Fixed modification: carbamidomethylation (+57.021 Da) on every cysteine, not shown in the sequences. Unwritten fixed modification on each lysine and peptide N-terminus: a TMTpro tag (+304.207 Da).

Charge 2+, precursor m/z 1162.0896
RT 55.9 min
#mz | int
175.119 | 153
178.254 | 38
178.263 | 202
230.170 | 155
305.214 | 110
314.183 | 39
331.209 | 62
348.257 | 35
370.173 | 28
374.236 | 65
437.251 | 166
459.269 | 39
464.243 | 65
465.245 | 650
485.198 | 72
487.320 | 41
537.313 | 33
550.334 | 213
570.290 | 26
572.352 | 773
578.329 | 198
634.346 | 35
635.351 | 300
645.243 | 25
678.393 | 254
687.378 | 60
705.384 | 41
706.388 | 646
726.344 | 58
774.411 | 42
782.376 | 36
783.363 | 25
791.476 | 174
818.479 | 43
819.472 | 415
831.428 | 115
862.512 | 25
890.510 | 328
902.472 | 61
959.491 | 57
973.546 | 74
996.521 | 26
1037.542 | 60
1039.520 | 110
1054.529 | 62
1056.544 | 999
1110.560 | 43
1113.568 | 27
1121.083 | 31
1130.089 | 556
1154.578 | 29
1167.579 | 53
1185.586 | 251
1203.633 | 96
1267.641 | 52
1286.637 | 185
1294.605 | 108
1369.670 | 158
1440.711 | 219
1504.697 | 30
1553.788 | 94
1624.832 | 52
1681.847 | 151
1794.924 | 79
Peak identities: y1 (175.12); y3 (331.21); y4 (459.27); y5 (572.35); y6 (687.38); y7 (774.41); y8 (831.43); y9 (902.47); y10 (959.49); y11 (1056.54); y12 (1185.59); y13 (1286.64); y15 (1504.70); b1 (465.25); b2 (578.33); b3 (635.35); b4 (706.39); b5 (819.47); b6 (890.51); b7 (1037.54); b9 (1267.64); y3-NH3 (314.18); y11-NH3 (1039.52); y12-H2O (1167.58); y14-CH4SO (1369.67); y15-CH4SO (1440.71); y16-CH4SO (1553.79); y17-CH4SO (1624.83); y18-CH4SO (1681.85); y19-CH4SO (1794.92); b7-CH4SO (973.55); b9-CH4SO (1203.63); a1 (437.25); a2 (550.33); a4 (678.39); a5 (791.48); a6 (862.51); prec-CH4SO^2 (1130.09); internal PGAGS (370.17); internal PGAGSD (485.20); tag ion (305.21)
Assignment: CIGAIAM(ox)TEPGAGSDLQGVR
Reliability: almost certain, 99%
Also possible: nothing close
PTMs: oxidation on M7; Formula: C90[13C]7H164N26[15N]2O33S2; Precursor mass error: +0.6 ppm; Explained intensity: 87%; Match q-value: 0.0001; Source protein: Long-chain specific acyl-CoA dehydrogenase, mitochondrial (Acadl, P51174); Taxon: Mus musculus; Neutral mass: 2322.165 Da; Stretches of unproven order: G18-V19

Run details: The sample was obtained from Mus musculus. Recorded for this sample: material: heart. The digestion used trypsin. Instrument = Orbitrap Fusion Lumos; fragmentation = HCD.